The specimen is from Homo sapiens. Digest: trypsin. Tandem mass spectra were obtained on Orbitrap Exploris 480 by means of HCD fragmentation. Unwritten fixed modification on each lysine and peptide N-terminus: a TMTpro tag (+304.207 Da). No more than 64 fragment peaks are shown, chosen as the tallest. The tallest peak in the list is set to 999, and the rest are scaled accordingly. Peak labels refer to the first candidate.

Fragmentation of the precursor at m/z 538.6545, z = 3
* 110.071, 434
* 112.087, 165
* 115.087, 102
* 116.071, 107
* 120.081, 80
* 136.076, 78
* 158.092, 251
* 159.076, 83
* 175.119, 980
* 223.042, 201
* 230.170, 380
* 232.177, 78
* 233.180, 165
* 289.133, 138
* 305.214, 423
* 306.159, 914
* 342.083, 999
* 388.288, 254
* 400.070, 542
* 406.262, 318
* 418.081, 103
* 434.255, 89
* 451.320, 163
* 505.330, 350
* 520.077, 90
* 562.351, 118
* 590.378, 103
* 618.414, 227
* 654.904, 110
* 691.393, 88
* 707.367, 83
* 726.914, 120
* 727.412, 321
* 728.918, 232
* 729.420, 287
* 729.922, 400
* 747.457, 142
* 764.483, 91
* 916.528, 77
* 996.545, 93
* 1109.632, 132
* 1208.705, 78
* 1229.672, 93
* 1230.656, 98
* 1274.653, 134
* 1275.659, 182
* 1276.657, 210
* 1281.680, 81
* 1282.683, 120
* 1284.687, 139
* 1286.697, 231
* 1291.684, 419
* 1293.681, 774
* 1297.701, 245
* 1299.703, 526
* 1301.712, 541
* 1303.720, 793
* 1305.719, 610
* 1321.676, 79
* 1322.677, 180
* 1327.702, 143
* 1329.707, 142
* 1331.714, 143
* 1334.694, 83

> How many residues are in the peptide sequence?
It contains 8 residues.

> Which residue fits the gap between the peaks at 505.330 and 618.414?
The spacing comes out at 113.084. That corresponds to leucine or isoleucine (L/I), residue mass 113.084.

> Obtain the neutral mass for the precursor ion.
M = (m/z − 1.00728) × 3 = 1612.942 Da.

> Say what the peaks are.
175.119 → y1
306.159 → y2
305.214 → tag ion
505.330 → b2
406.262 → b1
158.092 → y1-NH3
618.414 → b3
112.087 → imm R-NH3
747.457 → b4
289.133 → y2-NH3
1109.632 → y6
654.904 → b6++
590.378 → b5++
996.545 → y5
434.255 → y4++
691.393 → internal EKE
1208.705 → y7

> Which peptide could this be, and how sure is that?
TVLEKEMR
P(correct): 0.99
Next best: -

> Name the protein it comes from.
GTP-binding protein 4 (GTPBP4, Q9BZE4), residues 518 to 525.

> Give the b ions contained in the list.
b1, b2, b3, b4, b5 and b6.

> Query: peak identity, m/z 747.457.
The identity of the m/z 747.457 peak is b4: the first 4 residues (TVLE), charge 1+.